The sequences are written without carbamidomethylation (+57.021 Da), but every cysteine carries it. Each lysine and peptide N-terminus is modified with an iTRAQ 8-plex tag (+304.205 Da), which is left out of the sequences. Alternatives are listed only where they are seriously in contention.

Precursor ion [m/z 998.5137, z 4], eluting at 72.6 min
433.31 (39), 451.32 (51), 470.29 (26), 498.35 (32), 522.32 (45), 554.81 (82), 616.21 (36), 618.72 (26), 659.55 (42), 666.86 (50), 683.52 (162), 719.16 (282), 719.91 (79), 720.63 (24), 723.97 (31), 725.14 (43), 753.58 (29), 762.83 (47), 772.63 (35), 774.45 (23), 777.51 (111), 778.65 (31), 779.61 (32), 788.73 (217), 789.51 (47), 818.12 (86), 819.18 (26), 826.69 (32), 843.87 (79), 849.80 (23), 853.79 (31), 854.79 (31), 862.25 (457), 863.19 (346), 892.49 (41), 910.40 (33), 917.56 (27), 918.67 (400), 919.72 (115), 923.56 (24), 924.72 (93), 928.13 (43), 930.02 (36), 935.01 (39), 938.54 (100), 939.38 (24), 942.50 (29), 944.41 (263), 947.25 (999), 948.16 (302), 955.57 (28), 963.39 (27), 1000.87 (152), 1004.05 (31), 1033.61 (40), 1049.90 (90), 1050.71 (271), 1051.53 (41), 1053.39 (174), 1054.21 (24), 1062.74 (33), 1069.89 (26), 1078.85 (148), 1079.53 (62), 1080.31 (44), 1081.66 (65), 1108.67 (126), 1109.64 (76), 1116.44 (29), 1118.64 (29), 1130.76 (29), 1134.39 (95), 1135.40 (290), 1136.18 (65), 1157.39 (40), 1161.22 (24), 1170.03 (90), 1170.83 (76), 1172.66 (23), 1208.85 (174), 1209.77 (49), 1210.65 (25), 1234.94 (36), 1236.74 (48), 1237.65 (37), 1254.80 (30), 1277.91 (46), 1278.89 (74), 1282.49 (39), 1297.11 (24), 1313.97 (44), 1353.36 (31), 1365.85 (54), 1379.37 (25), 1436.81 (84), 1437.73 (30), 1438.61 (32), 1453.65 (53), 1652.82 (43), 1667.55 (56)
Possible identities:
* QSSAVM(ox)ALQEASEAYLVGLFEDTNLCAIHAK	0.99
Molecular formula: C160[13C]14H280N44[15N]2O56S2 | Monoisotopic mass: 3990.0328 Da | Matched intensity: 57% | Backbone bonds with an ion: 18 of 30 | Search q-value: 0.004 | Neutral mass: 3990.026 Da | Residues the ladder does not order: Q1-V5, A7-L8, A14-Y15, E21-A27
Peak labels: 947.25 y14(2+) | 862.25 y12(2+) | 918.67 y13(2+) | 1135.40 b19(2+) | 719.16 b11(2+) | 944.41 b15(2+) | 788.73 y11(2+) | 1208.85 b20(2+) | 1053.39 y16(2+) | 683.52 b10(2+) | 1000.87 b16(2+) | 1078.85 b18(2+) | 1108.67 b8 | 777.51 b5 | 924.72 b6 | 1170.03 y18(2+) | 1049.90 b17(2+) | 1436.81 b11 | 554.81 b8(2+) | 1109.64 b8 M+1 | 1365.85 b10 | 451.32 y1 | 1236.74 b9 | 522.32 y2 | 1652.82 b13 | 659.55 y3 | 1237.65 b9 M+1 | 1234.94 y19(2+) | 772.63 y4 | 778.65 b5 M+1 | 1437.73 b11 M+1

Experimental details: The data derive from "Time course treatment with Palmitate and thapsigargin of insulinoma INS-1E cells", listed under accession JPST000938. Sample origin: Rattus rattus. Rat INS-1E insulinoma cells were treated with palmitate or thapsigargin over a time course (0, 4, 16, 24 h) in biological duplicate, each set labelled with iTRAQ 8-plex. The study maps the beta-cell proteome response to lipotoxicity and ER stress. Sample conditions: material: INS-1E insulinoma cells; strain: INS-1E. Digested with trypsin. Instrument: LTQ Orbitrap Velos; fragmentation: CID. Expect fragment mass errors of up to 0.5 m/z.